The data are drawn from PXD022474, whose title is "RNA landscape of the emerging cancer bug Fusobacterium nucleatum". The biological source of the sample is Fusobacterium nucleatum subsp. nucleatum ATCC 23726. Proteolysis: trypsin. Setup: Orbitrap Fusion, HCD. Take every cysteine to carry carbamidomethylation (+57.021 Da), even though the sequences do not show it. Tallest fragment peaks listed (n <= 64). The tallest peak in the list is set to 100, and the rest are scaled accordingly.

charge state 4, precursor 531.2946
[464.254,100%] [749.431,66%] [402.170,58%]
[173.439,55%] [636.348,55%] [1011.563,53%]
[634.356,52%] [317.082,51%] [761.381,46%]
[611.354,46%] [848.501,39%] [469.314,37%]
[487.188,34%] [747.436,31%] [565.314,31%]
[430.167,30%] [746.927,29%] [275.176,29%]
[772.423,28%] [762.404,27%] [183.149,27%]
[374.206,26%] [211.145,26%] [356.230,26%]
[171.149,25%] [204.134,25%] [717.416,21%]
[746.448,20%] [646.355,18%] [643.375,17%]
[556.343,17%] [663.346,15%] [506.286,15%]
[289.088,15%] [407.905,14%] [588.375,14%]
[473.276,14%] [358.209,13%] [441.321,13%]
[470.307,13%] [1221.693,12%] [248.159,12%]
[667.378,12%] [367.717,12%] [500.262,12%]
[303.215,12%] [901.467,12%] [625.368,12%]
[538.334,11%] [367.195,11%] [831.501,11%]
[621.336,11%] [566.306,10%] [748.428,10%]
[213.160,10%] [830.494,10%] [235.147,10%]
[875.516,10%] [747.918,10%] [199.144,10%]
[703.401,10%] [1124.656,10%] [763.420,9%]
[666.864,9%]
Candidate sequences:
* KGLGISSEEPLYVLAFDRK, 0.99
Modified residues: none
Molecular formula: C97H156N24O29
Theoretical neutral mass: 2121.1470 Da
Share of listed intensity explained: 40%
Bonds covered: 14 of 18
Protein: tRNA-specific 2-thiouridylase MnmA 1 (mnmA1, Q8R5X3)
Taxon: Fusobacterium nucleatum
Stretches of unproven order: K1-G2, L3-G4, F16-D17, R18-K19
Marked peaks: 303.22 [y2] | 356.23 [b4] | 374.21 [PLY internal] | 407.91 [y10³⁺] | 441.32 [a5] | 469.31 [b5] | 473.28 [PLYV internal] | 506.29 [y8²⁺] | 538.33 [b6-H2O] | 556.34 [b6] | 565.31 [y4] | 611.35 [y10²⁺] | 625.37 [b7-H2O] | 636.35 [y5] | 643.38 [b7] | 646.36 [y17³⁺] | 666.86 [y11-H2O²⁺] | 749.43 [y6] | 772.42 [b8] | 830.49 [y7-H2O] | 831.50 [y7-H2O+i] | 848.50 [y7] | 901.47 [b9] | 1011.56 [y8] | 1124.66 [y9] | 1221.69 [y10]